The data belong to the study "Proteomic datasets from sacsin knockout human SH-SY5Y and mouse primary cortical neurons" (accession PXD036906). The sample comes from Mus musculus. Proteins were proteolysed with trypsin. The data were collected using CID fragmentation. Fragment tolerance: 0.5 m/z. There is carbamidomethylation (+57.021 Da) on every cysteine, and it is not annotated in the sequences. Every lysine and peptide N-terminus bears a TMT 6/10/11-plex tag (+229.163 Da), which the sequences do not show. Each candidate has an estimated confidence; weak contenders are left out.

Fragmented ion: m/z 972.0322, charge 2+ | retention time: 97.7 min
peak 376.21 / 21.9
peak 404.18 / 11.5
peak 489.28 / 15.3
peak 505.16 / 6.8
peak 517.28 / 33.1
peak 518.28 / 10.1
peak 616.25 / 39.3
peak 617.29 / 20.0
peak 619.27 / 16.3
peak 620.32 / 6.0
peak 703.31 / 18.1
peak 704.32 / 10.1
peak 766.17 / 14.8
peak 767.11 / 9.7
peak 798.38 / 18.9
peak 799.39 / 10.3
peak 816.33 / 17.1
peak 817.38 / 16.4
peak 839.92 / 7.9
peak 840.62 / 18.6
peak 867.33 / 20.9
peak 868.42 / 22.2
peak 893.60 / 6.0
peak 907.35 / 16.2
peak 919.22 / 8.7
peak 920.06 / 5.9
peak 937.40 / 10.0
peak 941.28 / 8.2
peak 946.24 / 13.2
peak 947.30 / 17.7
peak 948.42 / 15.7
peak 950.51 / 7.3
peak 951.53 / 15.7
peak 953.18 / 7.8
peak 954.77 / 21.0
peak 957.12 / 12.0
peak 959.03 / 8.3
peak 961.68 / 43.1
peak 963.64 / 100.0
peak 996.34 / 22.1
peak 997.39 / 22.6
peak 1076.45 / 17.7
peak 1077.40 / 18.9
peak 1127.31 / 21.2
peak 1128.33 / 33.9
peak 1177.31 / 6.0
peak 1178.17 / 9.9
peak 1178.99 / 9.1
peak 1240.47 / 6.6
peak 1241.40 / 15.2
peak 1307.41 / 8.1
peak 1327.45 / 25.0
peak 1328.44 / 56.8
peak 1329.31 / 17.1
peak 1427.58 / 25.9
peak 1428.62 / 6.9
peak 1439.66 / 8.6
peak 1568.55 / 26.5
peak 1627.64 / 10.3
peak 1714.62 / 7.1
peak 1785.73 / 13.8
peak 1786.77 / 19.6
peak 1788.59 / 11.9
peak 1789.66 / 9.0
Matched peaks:
- 505.16: y2
- 619.27: y3
- 766.17: y4
- 867.33: y5
- 996.34: y6
- 1127.31: y7
- 1240.47: y8
- 1327.45: y9
- 404.18: b2
- 517.28: b3
- 616.25: b4
- 703.31: b5
- 816.33: b6
- 947.30: b7
- 1076.45: b8
- 1177.31: b9
- 798.38: b6-H2O
- 489.28: a3
- 376.21: y1 or a2
- 518.28: b3 iso1
- 617.29: b4 iso1
- 620.32: y3 iso1
- 704.32: b5 iso1
- 799.39: b6-H2O iso1
Sequences that fit: {"SSLVSLMETFNEK": "99%"}
Formula: C80[13C]8H145N17[15N]2O27S | Precursor error: +0.6 ppm | Protein match: Cholesterol 24-hydroxylase (Cyp46a1, Q9WVK8) | Species: Mus musculus | Precursor neutral mass: 1942.050 Da | Order taken from the database: S1-S2, E12-K13